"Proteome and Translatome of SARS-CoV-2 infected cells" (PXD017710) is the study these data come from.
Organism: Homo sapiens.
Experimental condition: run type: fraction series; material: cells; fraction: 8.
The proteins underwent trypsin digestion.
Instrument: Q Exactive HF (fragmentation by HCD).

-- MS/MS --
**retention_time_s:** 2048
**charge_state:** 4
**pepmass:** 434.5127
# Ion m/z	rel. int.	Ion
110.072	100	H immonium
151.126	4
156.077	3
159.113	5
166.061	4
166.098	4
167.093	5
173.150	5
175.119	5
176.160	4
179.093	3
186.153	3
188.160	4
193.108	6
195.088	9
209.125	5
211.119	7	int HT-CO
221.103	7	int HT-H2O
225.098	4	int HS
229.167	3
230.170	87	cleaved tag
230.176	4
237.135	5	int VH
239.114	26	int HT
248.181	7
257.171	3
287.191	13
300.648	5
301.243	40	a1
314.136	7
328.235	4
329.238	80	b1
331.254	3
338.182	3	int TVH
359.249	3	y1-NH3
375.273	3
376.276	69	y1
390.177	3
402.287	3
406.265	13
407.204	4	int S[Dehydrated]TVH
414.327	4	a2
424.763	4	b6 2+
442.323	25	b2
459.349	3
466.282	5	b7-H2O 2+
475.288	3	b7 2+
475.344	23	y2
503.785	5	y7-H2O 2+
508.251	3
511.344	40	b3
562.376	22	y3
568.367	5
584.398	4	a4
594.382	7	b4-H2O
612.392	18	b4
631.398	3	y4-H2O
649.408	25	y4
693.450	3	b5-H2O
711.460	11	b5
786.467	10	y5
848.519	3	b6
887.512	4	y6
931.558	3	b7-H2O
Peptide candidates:
* [TMT6plex]-VLS[Dehydrated]TVHTHSSVK[TMT6plex], probability 0.90
Theoretical neutral mass: 1734.0194 Da; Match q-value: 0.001; Residues whose order the peaks leave open: none